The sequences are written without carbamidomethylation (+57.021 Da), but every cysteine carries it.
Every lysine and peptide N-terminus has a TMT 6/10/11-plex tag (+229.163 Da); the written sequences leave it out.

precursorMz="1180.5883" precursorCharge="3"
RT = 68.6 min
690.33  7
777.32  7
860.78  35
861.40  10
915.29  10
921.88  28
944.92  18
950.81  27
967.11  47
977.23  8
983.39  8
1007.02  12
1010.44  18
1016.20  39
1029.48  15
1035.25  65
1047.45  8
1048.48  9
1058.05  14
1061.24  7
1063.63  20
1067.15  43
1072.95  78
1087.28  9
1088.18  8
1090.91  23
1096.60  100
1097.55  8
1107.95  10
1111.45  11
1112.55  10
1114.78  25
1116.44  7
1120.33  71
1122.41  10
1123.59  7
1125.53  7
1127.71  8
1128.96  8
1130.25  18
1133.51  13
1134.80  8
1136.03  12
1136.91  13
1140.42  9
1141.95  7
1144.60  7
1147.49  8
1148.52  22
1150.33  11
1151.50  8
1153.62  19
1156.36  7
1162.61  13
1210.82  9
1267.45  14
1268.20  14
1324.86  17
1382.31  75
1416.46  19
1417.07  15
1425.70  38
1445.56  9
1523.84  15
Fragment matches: y7 at 690.33, y8 +S at 777.32, y24 3+ at 915.29, y28 3+ at 1061.24, b7 at 1047.45, b11 2+ at 860.78, b13 2+ +PD at 967.11, b15 2+ +TV at 1067.15, b20 2+ at 1324.86, b21 2+ +D at 1382.31, b22 2+ +S at 1425.70, b23 3+ +P at 983.39, b24 2+ +V at 1523.84, b24 3+ at 1016.20, b25 3+ +G at 1035.25, b26 3+ +L at 1072.95, b27 3+ +A at 1096.60, b28 3+ +A at 1120.33, b15-H2O 2+ at 1058.05
Interpretation: ESGYMHIQSTKPDTVGCALNDSPVGLAAY, probable
Modified residues: only the fixed ones
Chemical formula: C148[13C]8H245N37[15N]2O50S2
Calculated mass: 3538.7478 Da
Mass error: -1.3 ppm
Share of listed intensity explained: 55%
Neutral mass: 3538.743 Da

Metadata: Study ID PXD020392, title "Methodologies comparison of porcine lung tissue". The sample was obtained from Sus scrofa domesticus. The sample: material: lung tissue; tmt mix: control and hydrogen sulfide inhalation lung samples; fraction: fraction 4. Enzyme: trypsin. The measurements used Orbitrap Fusion Lumos as the mass spectrometer and CID for fragmentation. Expect fragment mass errors of up to 0.5 m/z.